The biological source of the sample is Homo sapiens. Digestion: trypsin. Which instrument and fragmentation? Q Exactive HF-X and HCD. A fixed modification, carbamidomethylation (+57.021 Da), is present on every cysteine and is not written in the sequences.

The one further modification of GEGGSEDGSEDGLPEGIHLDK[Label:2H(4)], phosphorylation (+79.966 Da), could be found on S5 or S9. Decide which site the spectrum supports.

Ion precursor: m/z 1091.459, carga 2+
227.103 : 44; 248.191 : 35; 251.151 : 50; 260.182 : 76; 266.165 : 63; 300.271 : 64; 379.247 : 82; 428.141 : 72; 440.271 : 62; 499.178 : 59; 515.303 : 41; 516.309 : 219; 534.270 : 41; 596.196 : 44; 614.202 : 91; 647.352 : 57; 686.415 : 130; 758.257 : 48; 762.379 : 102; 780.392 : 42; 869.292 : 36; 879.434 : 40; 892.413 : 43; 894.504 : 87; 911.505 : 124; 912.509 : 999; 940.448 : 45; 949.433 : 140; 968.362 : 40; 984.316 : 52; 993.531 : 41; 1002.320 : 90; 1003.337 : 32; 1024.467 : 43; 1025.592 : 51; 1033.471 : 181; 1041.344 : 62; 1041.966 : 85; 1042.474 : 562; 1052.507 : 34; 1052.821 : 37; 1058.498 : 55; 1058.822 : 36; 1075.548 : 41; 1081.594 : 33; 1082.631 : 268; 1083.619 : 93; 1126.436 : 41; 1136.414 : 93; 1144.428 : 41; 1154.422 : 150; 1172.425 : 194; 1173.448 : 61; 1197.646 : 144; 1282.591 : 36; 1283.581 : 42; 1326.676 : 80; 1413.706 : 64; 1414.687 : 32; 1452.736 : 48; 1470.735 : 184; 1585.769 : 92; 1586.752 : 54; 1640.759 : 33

y13+ at 1413.706, y14+ at 1470.735 and y15+ at 1585.769 can be matched with the modification on S5, but not with it on S9. It sits on S5: GEGGS[Phospho]EDGSEDGLPEGIHLDK[Label:2H(4)].

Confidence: 99%
Fragment assignments:
* 266.17 = y2+
* 379.25 = y3+
* 516.31 = y4+
* 686.42 = y6+
* 912.51 = y8+
* 1025.59 = y9+
* 1082.63 = y10+
* 1197.65 = y11+
* 1326.68 = y12+
* 1413.71 = y13+
* 1470.74 = y14+
* 1585.77 = y15+
* 894.50 = y8-H2O+
* 1452.74 = y14-H2O+
* 892.41 = y17-H3PO4++
* 949.43 = y19-H3PO4++
* 499.18 = b6-H3PO4+
* 614.20 = b7-H3PO4+
* 758.26 = b9-H3PO4+
* 1002.32 = b11-H3PO4+
* 1172.43 = b13-H3PO4+
* 1042.47 = prec-H3PO4++
* 227.10 = PE internal
* 251.15 = IH internal
* 534.27 = PEGIH internal
* 647.35 = PEGIHL internal